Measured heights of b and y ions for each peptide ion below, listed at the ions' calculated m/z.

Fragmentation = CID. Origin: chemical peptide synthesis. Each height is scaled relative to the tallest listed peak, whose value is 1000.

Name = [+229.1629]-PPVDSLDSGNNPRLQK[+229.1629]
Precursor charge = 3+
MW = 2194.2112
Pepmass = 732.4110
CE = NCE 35
m/e | intensity | Ion
:-: | :-: | :-:
1325.653 | 20 | b11+
1211.611 | 20 | b10+
984.615 | 120 | y6+
953.514 | 360 | b7+
935.005 | 160 | y15++
910.479 | 40 | b15++
838.487 | 40 | b6+
836.944 | 60 | y13++
789.907 | 20 | b13++
779.431 | 340 | y12++
725.403 | 40 | b5+
679.373 | 200 | y10++
638.371 | 300 | b4+
621.859 | 1000 | y9++
617.418 | 60 | y3+
578.343 | 20 | y8++
504.334 | 20 | y2+
435.790 | 60 | y5++
376.276 | 80 | y1+

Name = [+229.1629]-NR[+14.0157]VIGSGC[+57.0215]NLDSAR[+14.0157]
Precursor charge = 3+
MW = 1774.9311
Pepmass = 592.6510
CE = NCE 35
m/e | intensity | Ion
:-: | :-: | :-:
1163.547 | 20 | y11+
1050.463 | 80 | y10+
993.442 | 30 | y9+
927.557 | 20 | b7+
906.410 | 60 | y8+
870.536 | 20 | b6+
849.388 | 40 | y7+
794.409 | 180 | b13++
783.504 | 20 | b5+
758.891 | 140 | b12++
726.482 | 50 | b4+
715.375 | 1000 | b11++
689.358 | 160 | y6+
657.861 | 110 | b10++
631.812 | 10 | y12++
613.398 | 20 | b3+
601.319 | 180 | b9++
582.277 | 90 | y11++
575.315 | 210 | y5+
544.298 | 170 | b8++
525.735 | 30 | y10++
514.330 | 50 | b2+
497.225 | 40 | y9++
464.282 | 70 | b7++
462.231 | 190 | y4+
453.709 | 20 | y8++
435.772 | 50 | b6++
425.198 | 10 | y7++
392.256 | 30 | b5++
363.745 | 30 | b4++
347.204 | 540 | y3+
345.182 | 30 | y6++
344.213 | 30 | b1+
307.203 | 30 | b3++
260.172 | 20 | y2+
257.669 | 50 | b2++
189.135 | 90 | y1+

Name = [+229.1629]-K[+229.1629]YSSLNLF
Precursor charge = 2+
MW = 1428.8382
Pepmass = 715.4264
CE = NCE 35
m/e | intensity | Ion
:-: | :-: | :-:
1151.682 | 40 | b6+
1037.640 | 40 | b5+
924.555 | 20 | b4+
837.523 | 10 | b3+
750.491 | 10 | b2+
632.887 | 610 | b7++
587.428 | 30 | b1+
576.345 | 1000 | b6++
519.323 | 110 | b5++
462.781 | 60 | b4++

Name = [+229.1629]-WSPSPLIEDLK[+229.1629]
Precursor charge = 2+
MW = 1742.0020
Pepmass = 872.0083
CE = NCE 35
m/e | intensity | Ion
:-: | :-: | :-:
1367.741 | 120 | b10+
1327.767 | 230 | y10+
1254.657 | 730 | b9+
1240.735 | 1000 | y9+
1143.682 | 90 | y8+
1139.630 | 130 | b8+
1056.650 | 500 | y7+
1010.587 | 150 | b7+
959.597 | 40 | y6+
897.503 | 100 | b6+
846.513 | 130 | y5+
784.419 | 20 | b5+
733.429 | 220 | y4+
687.366 | 280 | b4+
664.387 | 20 | y10++
620.871 | 20 | y9++
604.387 | 170 | y3+
600.334 | 10 | b3+
572.345 | 10 | y8++
528.829 | 20 | y7++
503.282 | 640 | b2+
489.360 | 850 | y2+
423.760 | 10 | y5++
416.250 | 260 | b1+
376.276 | 170 | y1+

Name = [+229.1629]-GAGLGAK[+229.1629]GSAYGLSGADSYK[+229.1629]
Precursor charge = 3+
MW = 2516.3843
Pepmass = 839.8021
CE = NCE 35
m/e | intensity | Ion
:-: | :-: | :-:
1561.910 | 14 | b13+
1504.748 | 54 | y13+
1448.826 | 27 | b12+
1447.727 | 27 | y12+
1391.805 | 27 | b11+
1360.695 | 41 | y11+
1289.657 | 108 | y10+
1228.741 | 41 | b10+
1157.704 | 41 | b9+
1126.594 | 270 | y9+
1116.107 | 81 | y19++
1080.589 | 230 | y18++
1071.565 | 176 | b19++
1070.672 | 81 | b8+
1069.573 | 81 | y8+
1052.078 | 27 | y17++
1013.651 | 41 | b7+
995.536 | 216 | y16++
990.034 | 81 | b18++
967.025 | 27 | y15++
956.489 | 459 | y7+
946.518 | 729 | b17++
931.507 | 68 | y14++
889.004 | 270 | b16++
869.457 | 311 | y6+
853.486 | 203 | b15++
824.975 | 230 | b14++
812.435 | 135 | y5+
781.459 | 406 | b13++
741.398 | 203 | y4+
724.917 | 419 | b12++
696.406 | 324 | b11++
656.393 | 68 | b6+
626.371 | 1000 | y3+
614.874 | 243 | b10++
585.356 | 68 | b5+
579.356 | 162 | b9++
539.339 | 122 | y2+
535.840 | 81 | b8++
528.334 | 95 | b4+
507.329 | 162 | b7++
415.250 | 68 | b3+
376.276 | 203 | y1+
358.229 | 54 | b2+
287.192 | 41 | b1+

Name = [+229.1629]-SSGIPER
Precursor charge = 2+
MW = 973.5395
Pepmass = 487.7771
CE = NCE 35
m/e | intensity | Ion
:-: | :-: | :-:
800.435 | 660 | b6+
671.393 | 20 | b5+
658.352 | 120 | y6+
574.340 | 1000 | b4+
571.320 | 80 | y5+
514.298 | 20 | y4+
461.256 | 160 | b3+
404.234 | 50 | b2+
401.214 | 110 | y3+
317.202 | 80 | b1+
175.119 | 400 | y1+

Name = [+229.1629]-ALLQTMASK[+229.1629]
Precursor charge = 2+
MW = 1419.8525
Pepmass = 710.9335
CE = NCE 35
m/e | intensity | Ion
:-: | :-: | :-:
1120.660 | 580 | y8+
1045.591 | 220 | b8+
1007.576 | 840 | y7+
958.559 | 440 | b7+
894.492 | 930 | y6+
887.522 | 390 | b6+
766.433 | 1000 | y5+
756.482 | 450 | b5+
665.385 | 620 | y4+
655.434 | 780 | b4+
560.833 | 20 | y8++
534.345 | 640 | y3+
527.375 | 850 | b3+
504.291 | 30 | y7++
463.308 | 510 | y2+
414.291 | 850 | b2+
376.276 | 280 | y1+
301.207 | 500 | b1+

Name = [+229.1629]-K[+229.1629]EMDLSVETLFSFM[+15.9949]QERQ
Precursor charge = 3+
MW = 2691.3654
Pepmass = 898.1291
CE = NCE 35
m/e | intensity | Ion
:-: | :-: | :-:
1730.842 | 80 | y14+
1604.897 | 40 | b10+
1431.657 | 160 | y11+
1390.765 | 80 | b8+
1302.615 | 240 | y10+
1273.655 | 320 | b17++
1261.723 | 120 | b7+
1201.567 | 200 | y9+
1195.605 | 360 | b16++
1162.654 | 120 | b6+
1131.083 | 80 | b15++
1088.483 | 1000 | y8+
1075.622 | 80 | b5+
1067.054 | 120 | b14++
993.537 | 80 | b13++
962.538 | 120 | b4+
941.415 | 760 | y7+
923.438 | 40 | y15++
920.002 | 240 | b12++
865.925 | 240 | y14++
854.383 | 440 | y6+
847.511 | 80 | b3+
809.383 | 80 | y13++
802.952 | 720 | b10++
746.410 | 959 | b9++
716.471 | 80 | b2+
707.314 | 200 | y5+
695.886 | 880 | b8++
631.365 | 320 | b7++
587.428 | 40 | b1+
581.831 | 440 | b6++
560.279 | 160 | y4+
544.745 | 40 | y8++
538.315 | 160 | b5++
481.773 | 840 | b4++
432.220 | 80 | y3+
424.259 | 40 | b3++
358.739 | 80 | b2++
303.178 | 80 | y2+